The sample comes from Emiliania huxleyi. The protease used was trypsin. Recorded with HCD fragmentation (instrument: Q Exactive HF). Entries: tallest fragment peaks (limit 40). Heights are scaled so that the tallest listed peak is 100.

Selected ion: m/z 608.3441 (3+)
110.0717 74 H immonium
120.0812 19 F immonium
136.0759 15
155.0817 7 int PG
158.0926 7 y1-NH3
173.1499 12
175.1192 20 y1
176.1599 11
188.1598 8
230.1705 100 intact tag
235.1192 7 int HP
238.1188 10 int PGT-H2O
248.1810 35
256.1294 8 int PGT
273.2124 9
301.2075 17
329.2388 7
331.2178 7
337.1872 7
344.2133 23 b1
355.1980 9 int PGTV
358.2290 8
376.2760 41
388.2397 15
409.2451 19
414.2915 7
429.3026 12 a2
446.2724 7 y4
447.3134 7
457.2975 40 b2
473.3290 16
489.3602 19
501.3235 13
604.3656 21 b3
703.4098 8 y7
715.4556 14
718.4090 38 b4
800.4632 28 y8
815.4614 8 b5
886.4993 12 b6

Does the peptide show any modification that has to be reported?
Yes, the peptide bears a TMT 6/10/11-plex tag on the N-terminus.

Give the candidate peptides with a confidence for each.
[TMT6plex]-NIFNPAHPGTVITGR
Posterior probability: 99%
Alternative assignments: n/a

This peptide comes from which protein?
Uncharacterized protein (EMIHUDRAFT_456186, R1DAG5), residues 274 to 288.